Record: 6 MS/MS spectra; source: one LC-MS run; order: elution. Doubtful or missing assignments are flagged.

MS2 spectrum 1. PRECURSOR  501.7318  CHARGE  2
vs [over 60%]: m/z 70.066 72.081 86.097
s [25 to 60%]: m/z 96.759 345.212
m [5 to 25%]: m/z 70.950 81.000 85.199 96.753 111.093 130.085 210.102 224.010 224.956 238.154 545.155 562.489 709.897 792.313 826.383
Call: LPGDC(cam)DPTK - 0.90
Intensity explained: 40%; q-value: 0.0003; Residues whose order the peaks leave open: L1-P2, G3-D6, P7-K9
Peaks accounted for: 86.10 immonium L/I, 70.07 immonium P, 345.21 y(3), 792.31 y(7), 130.09 y(1)-NH3

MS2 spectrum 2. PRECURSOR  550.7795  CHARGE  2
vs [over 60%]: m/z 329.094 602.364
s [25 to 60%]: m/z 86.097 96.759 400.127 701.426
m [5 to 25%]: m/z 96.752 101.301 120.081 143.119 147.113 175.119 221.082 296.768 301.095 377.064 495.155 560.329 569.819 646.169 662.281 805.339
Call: (pyro)-QC(cam)QSAGIVVR - 0.60
Peaks accounted for: 701.43 y(7), 400.13 b(3), 86.10 immonium L/I, 175.12 y(1)

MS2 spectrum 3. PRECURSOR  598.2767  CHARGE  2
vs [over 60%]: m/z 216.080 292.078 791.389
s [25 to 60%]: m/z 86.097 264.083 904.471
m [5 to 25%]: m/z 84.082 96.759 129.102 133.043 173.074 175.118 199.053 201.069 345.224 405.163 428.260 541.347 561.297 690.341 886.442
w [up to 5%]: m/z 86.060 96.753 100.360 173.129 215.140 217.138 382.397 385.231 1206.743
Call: C(cam)MITESEGIR - 0.99
Intensity explained: 63%; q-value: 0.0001; Residues whose order the peaks leave open: C1-M2, S6-E7, G8-I9
Peaks accounted for: 791.39 y(7), 292.08 b(2), 904.47 y(8), 264.08 a(2), 86.10 immonium L/I, 175.12 y(1), 690.34 y(6), 133.04 a(1), 405.16 b(3), 561.30 y(5), 345.22 y(3), 215.14 int(IT)

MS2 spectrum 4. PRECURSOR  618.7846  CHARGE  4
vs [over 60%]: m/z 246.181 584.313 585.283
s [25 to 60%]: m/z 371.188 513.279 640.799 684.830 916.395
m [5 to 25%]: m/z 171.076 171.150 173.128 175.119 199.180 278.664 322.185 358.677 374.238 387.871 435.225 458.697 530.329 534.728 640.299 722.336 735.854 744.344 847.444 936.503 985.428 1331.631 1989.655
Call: LRNEAC(cam)GDSTAQGQDSHDGVGAVK - 0.90
Intensity explained: 63%; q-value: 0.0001; Residues whose order the peaks leave open: L1-E4, G7-D8, S9-T10, A11-Q12, G13-D15, S16-D18, G19-V20, G21-A22, V23-K24
Peaks accounted for: 584.31 b(5), 585.28 y(12)²⁺, 246.18 y(2), 684.83 y(14)²⁺, 513.28 b(4), 640.80 y(13)-NH3²⁺, 916.40 b(8), 458.70 b(8)²⁺, 744.34 b(6), 640.30 y(13)-H2O²⁺, 530.33 y(6), 985.43 b(9)-H2O, 374.24 y(4), 435.23 y(9)²⁺

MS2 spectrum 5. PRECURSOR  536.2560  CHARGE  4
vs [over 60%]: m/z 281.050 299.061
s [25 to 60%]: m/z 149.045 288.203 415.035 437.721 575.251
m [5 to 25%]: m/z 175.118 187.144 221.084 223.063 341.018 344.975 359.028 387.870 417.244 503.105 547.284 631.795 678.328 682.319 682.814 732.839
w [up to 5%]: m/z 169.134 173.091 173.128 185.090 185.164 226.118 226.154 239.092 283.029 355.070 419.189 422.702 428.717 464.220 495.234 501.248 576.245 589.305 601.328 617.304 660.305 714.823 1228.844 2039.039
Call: KPSSFMTTIC(cam)DERGDELR - 0.99
Intensity explained: 35%; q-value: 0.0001; Residues whose order the peaks leave open: K1-P2, S3-F5, E12-D15
Peaks accounted for: 575.25 y(9)²⁺, 437.72 y(7)²⁺, 288.20 y(2), 631.80 y(10)²⁺, 547.28 b(5), 175.12 y(1), 732.84 y(12)²⁺, 682.32 y(11)²⁺, 417.24 y(3), 678.33 b(6), 495.23 y(8)²⁺, 226.15 b(2), 428.72 y(7)-H2O²⁺, 419.19 int(PSSF)

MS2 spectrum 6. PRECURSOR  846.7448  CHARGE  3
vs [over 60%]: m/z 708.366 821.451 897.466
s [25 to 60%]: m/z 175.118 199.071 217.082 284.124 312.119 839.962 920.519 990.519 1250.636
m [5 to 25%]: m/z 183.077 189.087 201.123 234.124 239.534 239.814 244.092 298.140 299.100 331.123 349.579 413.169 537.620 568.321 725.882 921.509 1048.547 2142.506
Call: (ac)-ASENDSVDIDSLDSKVIGTEFVR - 0.90
Intensity explained: 69%; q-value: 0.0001; Residues whose order the peaks leave open: A1-D5, S6-V7, I9-D13, S14-K15, G18-V22
Peaks accounted for: 897.47 y(16)²⁺, 708.37 y(6), 821.45 y(7), 199.07 int(SE-H2O), 217.08 int(SE), 990.52 y(18)²⁺, 312.12 b(3)-H2O, 839.96 y(15)²⁺, 920.52 y(8), 175.12 y(1), 331.12 int(SEN), 183.08 b(2)-H2O, 201.12 int(SL), 189.09 int(SE-CO), 568.32 y(10)²⁺, 244.09 int(EN)

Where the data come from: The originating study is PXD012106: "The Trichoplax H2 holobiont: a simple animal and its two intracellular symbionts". The sample material stems from Trichoplax sp. H2. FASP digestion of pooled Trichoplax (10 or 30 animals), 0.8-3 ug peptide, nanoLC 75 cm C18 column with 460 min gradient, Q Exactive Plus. The sample: material: whole animals. Cleaved with trypsin. Note that fragmentation was by HCD.